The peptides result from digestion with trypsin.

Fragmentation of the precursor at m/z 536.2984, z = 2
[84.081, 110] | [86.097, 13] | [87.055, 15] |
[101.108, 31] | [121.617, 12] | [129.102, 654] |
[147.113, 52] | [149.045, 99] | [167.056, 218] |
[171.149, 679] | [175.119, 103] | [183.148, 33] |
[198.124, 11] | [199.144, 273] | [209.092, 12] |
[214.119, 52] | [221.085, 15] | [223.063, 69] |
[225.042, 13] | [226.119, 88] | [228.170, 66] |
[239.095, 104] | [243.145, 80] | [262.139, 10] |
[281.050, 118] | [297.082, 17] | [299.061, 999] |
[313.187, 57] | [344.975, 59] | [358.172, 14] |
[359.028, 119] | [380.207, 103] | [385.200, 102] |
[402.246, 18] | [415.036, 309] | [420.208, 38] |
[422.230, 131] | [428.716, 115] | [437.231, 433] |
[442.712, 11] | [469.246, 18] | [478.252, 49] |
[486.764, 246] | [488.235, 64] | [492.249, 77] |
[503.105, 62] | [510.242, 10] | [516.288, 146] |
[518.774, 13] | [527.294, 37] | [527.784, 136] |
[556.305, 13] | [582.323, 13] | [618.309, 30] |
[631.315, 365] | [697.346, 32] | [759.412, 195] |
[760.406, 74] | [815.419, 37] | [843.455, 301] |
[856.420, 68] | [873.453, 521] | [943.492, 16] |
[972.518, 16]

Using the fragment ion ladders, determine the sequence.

A precursor at m/z 536.2984 with charge 2+ means a neutral mass of 1070.582 Da.

y series | from C-terminus | start H2O + H+ (19.018):
y1 175.119: +156.101 = R
y3 402.246: +227.127 = a gap that fits A + R, or L/I + N, or Q + V (order open)
y4 516.288: +114.042 = N
y5 631.315: +115.027 = D
y6 759.412: +128.097 = K
y7 873.453: +114.041 = N
y8 972.518: +99.065 = V
Step from the final y ion to the whole peptide (MH+): 99.07 = V

Stepping through the b ions from the N-terminus, beginning from a proton (1.007):
b2 199.144: +198.137 = tentatively V + V
b3 313.187: +114.043 = N
b5 556.305: +243.118 = a gap that fits D + K, or G + W, or R + S (order open)

That gives VVNKDN[227.127]R; these steps do not settle the rest.

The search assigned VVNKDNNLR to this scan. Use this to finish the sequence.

227.127 Da is NL, whose residues add up to 227.127.
Whole peptide: calculated 1070.583 Da, measured 1070.582.

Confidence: very high, 99%
Labelled peaks: 175.12: y1, 402.25: y3, 516.29: y4, 631.32: y5, 759.41: y6, 380.21: y6++, 873.45: y7, 437.23: y7++, 972.52: y8, 486.76: y8++, 199.14: b2, 313.19: b3, 556.31: b5, 856.42: y7-NH3, 428.72: y7-NH3++, 478.25: y8-NH3++, 171.15: a2, 527.29: precursor-H2O++, 527.78: precursor-NH3++, 214.12: internal-VN, 243.15: internal-NK, 358.17: internal-NKD, 84.08: immonium K-NH3, 86.10: immonium L/I, 87.06: immonium N, 101.11: immonium K